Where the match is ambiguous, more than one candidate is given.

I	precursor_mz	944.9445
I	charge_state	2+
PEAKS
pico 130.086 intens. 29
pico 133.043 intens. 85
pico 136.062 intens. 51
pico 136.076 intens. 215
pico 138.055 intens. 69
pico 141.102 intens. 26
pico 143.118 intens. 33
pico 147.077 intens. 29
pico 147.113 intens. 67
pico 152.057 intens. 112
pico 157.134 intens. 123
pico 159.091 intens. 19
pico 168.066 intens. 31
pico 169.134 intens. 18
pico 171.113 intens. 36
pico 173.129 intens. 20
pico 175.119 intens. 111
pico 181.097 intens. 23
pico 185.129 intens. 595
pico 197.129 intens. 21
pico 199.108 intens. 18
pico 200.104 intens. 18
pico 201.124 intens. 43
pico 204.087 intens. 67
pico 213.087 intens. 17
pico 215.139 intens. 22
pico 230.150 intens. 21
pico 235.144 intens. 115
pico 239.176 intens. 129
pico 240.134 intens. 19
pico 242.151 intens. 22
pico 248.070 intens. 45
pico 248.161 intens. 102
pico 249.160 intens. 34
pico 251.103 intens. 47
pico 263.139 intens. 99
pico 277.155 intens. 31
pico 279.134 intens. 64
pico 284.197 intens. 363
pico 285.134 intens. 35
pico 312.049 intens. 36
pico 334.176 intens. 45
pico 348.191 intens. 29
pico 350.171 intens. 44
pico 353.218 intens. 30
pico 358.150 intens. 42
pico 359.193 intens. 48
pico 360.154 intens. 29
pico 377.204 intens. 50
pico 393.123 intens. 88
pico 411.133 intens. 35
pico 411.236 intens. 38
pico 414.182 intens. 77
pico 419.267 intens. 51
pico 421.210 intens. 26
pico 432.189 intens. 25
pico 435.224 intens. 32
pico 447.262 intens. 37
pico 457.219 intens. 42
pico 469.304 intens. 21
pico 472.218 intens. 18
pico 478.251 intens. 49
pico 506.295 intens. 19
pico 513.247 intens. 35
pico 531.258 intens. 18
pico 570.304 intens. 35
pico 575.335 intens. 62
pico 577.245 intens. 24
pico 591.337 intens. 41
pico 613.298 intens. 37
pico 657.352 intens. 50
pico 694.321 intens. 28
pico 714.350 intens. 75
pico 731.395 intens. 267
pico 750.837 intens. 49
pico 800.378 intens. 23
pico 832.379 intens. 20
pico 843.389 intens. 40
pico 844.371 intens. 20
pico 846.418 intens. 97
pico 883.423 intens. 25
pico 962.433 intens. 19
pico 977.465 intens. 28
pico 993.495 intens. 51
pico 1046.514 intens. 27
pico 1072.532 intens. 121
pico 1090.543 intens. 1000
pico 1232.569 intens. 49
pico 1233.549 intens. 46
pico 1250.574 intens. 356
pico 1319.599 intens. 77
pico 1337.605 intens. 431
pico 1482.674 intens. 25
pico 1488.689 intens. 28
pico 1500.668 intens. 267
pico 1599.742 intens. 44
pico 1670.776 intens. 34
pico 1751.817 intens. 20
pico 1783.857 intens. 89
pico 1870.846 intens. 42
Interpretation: no peptide assigned
Precursor neutral mass: 1887.874 Da

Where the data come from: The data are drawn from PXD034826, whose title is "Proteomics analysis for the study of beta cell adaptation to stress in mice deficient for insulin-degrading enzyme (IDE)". Material from Mus musculus was analysed. Proteins were subjected to digestion with trypsin. The data come from timsTOF. Charge deconvolution was applied to those fragments whose charge was readable.